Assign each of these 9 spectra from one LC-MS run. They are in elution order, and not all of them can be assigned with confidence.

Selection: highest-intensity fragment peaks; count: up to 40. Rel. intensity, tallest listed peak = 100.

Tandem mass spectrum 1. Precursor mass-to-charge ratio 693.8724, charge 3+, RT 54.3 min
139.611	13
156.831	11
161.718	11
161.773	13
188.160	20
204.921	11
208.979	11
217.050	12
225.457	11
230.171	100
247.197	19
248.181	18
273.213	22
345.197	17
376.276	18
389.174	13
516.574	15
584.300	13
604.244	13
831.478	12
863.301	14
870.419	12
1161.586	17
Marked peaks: no assignments
Plausible peptides: unknown
Observed mass: 2078.595 Da

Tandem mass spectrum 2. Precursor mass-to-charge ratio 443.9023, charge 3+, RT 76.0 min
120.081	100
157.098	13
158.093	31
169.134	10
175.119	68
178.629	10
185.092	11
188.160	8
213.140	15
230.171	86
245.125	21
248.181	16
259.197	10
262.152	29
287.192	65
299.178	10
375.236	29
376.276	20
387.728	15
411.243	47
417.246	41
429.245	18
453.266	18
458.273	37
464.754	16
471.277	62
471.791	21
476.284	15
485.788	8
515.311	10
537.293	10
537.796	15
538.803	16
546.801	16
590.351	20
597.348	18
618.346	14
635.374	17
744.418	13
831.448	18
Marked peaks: 175.119 is y1, 262.152 is y2, 375.236 is y3, 287.192 is b1, 471.277 is b3, 618.346 is b4, 387.728 is b5²⁺, 158.093 is y1-NH3, 245.125 is y2-NH3, 458.273 is y4-H3PO4, 453.266 is b3-H2O, 429.245 is b6-H3PO4²⁺, 485.788 is b7-H3PO4²⁺, 259.197 is a1, 590.351 is a4, 411.243 is parent-H3PO4³⁺, 157.098 is PS-CO internal, 185.092 is PS internal, 120.081 is imm(F), 230.171 is whole tag
Plausible peptides:
#1 [TMT6plex]-GPSFRT[Phospho]LSR, probability 75%
Observed mass: 1328.685 Da

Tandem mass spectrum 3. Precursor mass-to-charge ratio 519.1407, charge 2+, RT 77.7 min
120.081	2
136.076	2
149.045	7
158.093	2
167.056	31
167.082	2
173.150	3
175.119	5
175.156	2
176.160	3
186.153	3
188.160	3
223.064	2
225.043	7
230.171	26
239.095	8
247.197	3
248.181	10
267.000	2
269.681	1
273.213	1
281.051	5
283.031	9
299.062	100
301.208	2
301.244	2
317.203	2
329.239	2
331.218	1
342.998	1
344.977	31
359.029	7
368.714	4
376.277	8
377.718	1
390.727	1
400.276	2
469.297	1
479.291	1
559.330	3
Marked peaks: no assignments
Plausible peptides: not identified
Observed mass: 1036.267 Da

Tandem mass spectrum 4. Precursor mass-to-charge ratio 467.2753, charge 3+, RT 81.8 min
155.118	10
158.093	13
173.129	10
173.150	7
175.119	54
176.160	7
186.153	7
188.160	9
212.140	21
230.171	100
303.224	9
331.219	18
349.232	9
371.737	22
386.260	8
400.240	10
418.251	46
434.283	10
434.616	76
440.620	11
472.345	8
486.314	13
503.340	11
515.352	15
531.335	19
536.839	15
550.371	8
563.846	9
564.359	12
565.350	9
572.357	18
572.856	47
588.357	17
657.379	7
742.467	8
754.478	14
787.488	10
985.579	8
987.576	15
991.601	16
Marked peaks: 175.119 is y1, 331.219 is b1, 418.251 is b2, 531.335 is b3, 588.357 is b4, 158.093 is y1-NH3, 515.352 is y2-NH3, 386.260 is y5-H3PO4²⁺, 486.314 is y7-H3PO4²⁺, 400.240 is b2-H2O, 657.379 is b5-H3PO4, 564.359 is b7-H3PO4²⁺, 303.224 is a1, 503.340 is a3, 434.616 is parent-H3PO4³⁺, 230.171 is whole tag
Plausible peptides:
#1 [TMT6plex]-TSLGS[Phospho]LK[TMT6plex]R, probability 95%
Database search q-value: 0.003
Observed mass: 1398.804 Da

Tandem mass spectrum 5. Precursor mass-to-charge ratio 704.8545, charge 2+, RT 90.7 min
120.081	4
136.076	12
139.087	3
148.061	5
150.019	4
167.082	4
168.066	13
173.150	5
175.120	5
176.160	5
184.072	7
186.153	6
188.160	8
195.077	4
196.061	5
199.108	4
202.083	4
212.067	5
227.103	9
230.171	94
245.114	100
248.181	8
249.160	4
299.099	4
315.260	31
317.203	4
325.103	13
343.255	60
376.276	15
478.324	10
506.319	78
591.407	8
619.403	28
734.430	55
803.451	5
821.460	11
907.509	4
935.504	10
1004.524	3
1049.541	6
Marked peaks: no assignments
Plausible peptides: not identified
Observed mass: 1407.694 Da

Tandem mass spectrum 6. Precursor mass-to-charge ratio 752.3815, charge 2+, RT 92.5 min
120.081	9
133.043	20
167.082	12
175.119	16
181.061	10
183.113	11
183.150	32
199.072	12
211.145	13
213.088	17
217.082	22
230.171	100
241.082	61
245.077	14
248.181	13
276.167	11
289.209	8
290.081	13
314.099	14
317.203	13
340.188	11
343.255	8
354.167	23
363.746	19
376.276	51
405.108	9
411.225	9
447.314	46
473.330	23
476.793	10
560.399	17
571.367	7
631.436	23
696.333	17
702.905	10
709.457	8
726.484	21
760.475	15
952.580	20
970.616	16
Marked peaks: no assignments
Plausible peptides: not identified
Observed mass: 1502.748 Da

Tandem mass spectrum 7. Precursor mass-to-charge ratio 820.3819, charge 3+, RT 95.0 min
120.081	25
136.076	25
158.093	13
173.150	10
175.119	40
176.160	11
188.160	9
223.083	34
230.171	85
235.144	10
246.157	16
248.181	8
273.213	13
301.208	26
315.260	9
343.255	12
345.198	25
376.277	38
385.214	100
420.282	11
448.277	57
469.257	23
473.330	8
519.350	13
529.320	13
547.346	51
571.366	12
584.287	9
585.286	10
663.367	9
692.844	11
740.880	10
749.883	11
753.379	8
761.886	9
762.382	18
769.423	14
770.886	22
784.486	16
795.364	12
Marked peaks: no assignments
Plausible peptides: not identified
Observed mass: 2458.124 Da

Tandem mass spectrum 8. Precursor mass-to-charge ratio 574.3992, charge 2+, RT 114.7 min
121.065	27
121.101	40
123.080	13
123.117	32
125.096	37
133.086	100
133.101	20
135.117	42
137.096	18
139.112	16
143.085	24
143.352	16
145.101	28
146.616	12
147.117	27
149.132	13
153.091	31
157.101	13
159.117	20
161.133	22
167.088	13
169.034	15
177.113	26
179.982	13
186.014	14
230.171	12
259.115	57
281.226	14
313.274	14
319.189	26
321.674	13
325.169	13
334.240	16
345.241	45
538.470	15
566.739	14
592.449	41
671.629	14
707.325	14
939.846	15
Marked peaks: no assignments
Plausible peptides: no reliable match
Observed mass: 1146.784 Da

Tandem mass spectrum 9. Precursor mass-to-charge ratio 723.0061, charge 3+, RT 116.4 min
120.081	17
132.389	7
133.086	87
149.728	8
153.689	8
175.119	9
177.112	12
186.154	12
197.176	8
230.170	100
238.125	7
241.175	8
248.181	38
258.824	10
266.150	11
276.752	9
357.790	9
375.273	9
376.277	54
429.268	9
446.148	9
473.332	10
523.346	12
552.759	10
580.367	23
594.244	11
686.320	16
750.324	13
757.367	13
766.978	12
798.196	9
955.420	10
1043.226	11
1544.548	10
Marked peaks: no assignments
Plausible peptides: unknown
Observed mass: 2165.996 Da

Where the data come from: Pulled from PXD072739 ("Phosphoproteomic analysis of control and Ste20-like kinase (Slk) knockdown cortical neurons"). In terms of species, the sample is from Mus musculus. Experimental condition: material: cultured cortical neurons; time: 14-15 days in vitro; medium: Basal Medium Eagle with B-27, FBS, glucose, L-glutamine; extract: phosphopeptide enrichment; mixed conditions: control vector (channels 126-128C) and Slk knockdown shRNA (channels 129N-131). The digest was prepared with trypsin. For these measurements the instrument was Q Exactive and fragmentation was done by HCD.